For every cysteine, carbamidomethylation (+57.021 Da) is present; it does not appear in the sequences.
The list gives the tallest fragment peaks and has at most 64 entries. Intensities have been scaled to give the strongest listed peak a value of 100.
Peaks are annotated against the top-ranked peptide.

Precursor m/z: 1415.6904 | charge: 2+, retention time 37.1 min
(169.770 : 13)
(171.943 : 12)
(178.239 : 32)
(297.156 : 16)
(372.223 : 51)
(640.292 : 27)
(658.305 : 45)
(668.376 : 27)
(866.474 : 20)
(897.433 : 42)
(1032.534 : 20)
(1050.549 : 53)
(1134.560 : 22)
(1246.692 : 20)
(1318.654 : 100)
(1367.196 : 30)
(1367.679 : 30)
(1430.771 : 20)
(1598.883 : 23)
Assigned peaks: 372.223 (y3) | 668.376 (y6) | 866.474 (y8) | 1050.549 (y10) | 1246.692 (y12) | 1430.771 (y14) | 1598.883 (y16) | 658.305 (b6) | 897.433 (b9) | 1032.534 (y10-H2O) | 640.292 (b6-H2O) | 1134.560 (b12-H3PO4) | 297.156 (int. PAQ)
Possible identities:
1. AAEEKEPAAPAS(ph)PAPSPVPSPTPAQPQK, 90%
Theoretical neutral mass: 2829.3586 Da
Mass error: +2.7 ppm
Cleavages seen: 9 of 27
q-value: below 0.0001
Protein's organism: Mus musculus
Neutral mass: 2829.366 Da
Residues the ladder does not order: A1-E6, P7-A9, P10-S12, P13-A14, P15-S16, P17-V18, P19-S20, P21-T22, P23-Q25, P26-K28

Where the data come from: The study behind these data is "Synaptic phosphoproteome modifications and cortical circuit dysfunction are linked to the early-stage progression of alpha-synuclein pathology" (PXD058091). Organism: Mus musculus. Sample conditions: strain: C57; material: sensorimotor cortex homogenate; treatment: alpha-synuclein preformed fibrils; time: 3 months post-injection; extract: phosphopeptide enrichment (PolyMAC). Digestion: trypsin. Acquisition details: instrument Orbitrap Fusion Lumos, fragmentation HCD.